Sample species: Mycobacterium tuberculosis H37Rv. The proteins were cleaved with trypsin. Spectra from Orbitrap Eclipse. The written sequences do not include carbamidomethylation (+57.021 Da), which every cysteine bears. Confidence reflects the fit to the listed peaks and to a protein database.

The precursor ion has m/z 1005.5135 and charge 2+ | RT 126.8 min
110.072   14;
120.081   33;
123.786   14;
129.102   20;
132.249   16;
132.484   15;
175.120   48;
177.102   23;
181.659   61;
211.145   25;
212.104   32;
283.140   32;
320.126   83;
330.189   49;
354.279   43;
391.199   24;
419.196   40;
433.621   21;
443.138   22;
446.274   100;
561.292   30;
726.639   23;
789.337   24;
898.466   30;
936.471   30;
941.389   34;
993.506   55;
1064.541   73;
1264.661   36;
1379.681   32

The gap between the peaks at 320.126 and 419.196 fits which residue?
The gap amounts to 99.070; the matching residue is valine (V) at residue mass 99.068.

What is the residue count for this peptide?
It contains 19 residues.

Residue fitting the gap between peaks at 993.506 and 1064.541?
The gap amounts to 71.035; the matching residue is alanine (A) at residue mass 71.037.

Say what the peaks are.
120.081: immonium F
175.120: y1
177.102: a2
320.126: b3
391.199: a4
419.196: b4
446.274: y4
993.506: y9
1064.541: y10
1264.661: y12
1379.681: y13

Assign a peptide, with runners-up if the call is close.
GFDVVLDSLAGEFVDASLR (prob. 0.99)

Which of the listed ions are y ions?
y1, y4, y9, y10, y12 and y13.

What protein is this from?
Mycoketide-CoA synthase (pks12, I6XD69), residues 1562 to 1580.

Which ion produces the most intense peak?
m/z 446.274 = y4; the last 4 residues (ASLR), charge 1+.